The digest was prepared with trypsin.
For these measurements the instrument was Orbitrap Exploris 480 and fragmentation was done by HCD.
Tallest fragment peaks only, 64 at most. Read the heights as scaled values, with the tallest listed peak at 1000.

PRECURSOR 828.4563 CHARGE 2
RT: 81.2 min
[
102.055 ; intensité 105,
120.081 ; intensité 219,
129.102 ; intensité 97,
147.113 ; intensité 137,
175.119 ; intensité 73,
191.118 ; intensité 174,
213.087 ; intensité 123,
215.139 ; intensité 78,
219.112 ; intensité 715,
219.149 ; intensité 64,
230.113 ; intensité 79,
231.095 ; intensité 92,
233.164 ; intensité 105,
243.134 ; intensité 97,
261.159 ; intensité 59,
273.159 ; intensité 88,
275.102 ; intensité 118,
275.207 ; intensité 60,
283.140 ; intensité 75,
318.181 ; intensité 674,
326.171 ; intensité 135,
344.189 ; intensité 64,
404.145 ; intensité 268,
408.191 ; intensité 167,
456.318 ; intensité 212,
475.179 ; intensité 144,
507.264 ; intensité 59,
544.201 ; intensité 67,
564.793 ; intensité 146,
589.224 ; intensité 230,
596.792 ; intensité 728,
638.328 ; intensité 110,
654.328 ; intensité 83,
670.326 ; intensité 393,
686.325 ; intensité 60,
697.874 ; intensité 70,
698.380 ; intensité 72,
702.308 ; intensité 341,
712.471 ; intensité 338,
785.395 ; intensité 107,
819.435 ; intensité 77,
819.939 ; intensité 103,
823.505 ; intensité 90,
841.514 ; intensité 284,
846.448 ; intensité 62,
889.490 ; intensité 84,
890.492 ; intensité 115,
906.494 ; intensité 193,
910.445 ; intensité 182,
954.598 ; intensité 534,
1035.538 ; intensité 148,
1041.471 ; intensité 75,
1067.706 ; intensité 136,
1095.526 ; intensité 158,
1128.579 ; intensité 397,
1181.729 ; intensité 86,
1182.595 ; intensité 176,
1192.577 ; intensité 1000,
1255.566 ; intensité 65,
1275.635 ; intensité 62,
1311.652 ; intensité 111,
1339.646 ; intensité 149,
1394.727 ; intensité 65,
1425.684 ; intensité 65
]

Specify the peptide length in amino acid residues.
The peptide has 14 residues.

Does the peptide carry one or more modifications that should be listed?
Affirmative: cyclisation to pyroglutamate on the N-terminus.

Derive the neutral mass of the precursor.
1654.898 Da [(m/z − 1.00728) × 2].

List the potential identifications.
[Gln->pyro-Glu]-QYEANIIEPLQVKK [0.99]

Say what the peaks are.
y1 (147.11), y2 (275.21), y6 (712.47), y7 (841.51), y8 (954.60), y10 (1181.73), b2 (275.10), b3 (404.15), b4 (475.18), b5 (589.22), b6 (702.31), y1-H2O (129.10), y7-H2O (823.51), prec-NH3^2 (819.94), imm. E (102.06)
Likely also present: AFVFPGQGAQFVGM[Oxidation]GK/2 at m/z 828.91, with b2 (219.11), b3 (318.18), y4 (408.19), y6 (654.33), y9 (910.45), y11 (1095.53), y12 (1192.58), y13 (1339.65)